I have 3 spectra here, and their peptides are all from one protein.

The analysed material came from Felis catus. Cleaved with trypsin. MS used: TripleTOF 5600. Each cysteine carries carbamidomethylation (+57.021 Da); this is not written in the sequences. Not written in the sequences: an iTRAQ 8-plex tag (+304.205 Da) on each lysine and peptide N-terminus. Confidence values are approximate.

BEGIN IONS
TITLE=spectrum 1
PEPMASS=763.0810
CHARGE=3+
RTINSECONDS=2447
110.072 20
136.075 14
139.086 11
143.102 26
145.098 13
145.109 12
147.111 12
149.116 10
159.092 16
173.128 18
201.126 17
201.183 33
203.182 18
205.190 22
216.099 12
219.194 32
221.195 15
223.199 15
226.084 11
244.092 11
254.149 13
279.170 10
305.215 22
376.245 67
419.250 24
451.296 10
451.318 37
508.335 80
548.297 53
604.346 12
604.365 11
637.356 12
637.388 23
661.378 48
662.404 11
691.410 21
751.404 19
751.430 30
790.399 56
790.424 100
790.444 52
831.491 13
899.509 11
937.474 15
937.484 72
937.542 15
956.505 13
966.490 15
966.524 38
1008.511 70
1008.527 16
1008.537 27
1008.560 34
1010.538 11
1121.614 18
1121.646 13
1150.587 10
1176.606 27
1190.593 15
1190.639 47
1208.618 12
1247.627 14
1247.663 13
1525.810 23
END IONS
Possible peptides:
* NEIEFALSISQNEGK	0.99
Matched peaks: b4 (790.424), y2 (508.335), b5 (937.484), b2 (548.297), b3 (661.378), b8-H2O (1190.639), y6 (966.524), y1 (451.318), y4 (751.430), b1 (419.250), y3 (637.388), b7 (1121.614), b6 (1008.527)

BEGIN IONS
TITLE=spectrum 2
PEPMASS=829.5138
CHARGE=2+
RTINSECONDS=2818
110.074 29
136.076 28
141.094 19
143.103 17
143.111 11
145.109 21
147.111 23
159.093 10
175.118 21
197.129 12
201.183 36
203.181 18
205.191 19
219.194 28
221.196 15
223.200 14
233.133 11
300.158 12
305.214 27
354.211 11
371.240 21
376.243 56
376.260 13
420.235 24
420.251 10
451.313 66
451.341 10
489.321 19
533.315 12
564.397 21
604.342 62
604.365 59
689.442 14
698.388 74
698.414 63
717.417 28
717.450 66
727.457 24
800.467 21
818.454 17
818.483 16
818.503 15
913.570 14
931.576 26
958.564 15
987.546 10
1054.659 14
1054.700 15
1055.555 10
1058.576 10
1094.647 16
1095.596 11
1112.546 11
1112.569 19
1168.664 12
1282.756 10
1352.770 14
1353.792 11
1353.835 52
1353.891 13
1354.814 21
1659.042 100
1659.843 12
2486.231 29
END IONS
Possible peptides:
* ALDLTLYLK	0.99
Matched peaks: b4 (717.450), y1 (451.313), b3 (604.365), b1 (376.243), imm(Y) (136.076), b6 (931.576), y3 (727.457), y2 (564.397), b5-H2O (800.467), b7 (1094.647), b5 (818.483), y6 (1054.700), a4 (689.442), b6-H2O (913.570)

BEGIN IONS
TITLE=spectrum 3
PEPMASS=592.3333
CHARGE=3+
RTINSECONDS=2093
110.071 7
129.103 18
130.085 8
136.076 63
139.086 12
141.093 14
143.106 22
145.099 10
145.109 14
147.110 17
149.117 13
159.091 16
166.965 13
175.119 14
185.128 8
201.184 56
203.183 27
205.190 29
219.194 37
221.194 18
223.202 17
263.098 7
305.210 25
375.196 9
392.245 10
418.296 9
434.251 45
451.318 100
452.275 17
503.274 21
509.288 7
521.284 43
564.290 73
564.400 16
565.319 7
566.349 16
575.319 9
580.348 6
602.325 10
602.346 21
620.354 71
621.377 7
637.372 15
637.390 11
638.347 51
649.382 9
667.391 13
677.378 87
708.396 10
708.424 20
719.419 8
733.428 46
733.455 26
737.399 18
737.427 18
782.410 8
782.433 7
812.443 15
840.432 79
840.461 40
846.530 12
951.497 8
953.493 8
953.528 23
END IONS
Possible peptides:
* ESVLLFDSEK	0.90
Matched peaks: y1 (451.318), b3 (620.354), b4 (733.428), b1 (434.251), b2 (521.284), cleaved tag (305.210), b3-H2O (602.346), b2-H2O (503.274), y3 (667.391), b5 (846.530), y3-H2O (649.382), y4 (782.410)

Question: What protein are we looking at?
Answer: Aminopeptidase (ERAP1, A0ABI7WVQ6).

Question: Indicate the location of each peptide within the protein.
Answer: ESVLLFDSEK (365-374), ALDLTLYLK (693-701), NEIEFALSISQNEGK (835-849).

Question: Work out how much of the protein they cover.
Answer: 34/977 residues (3%).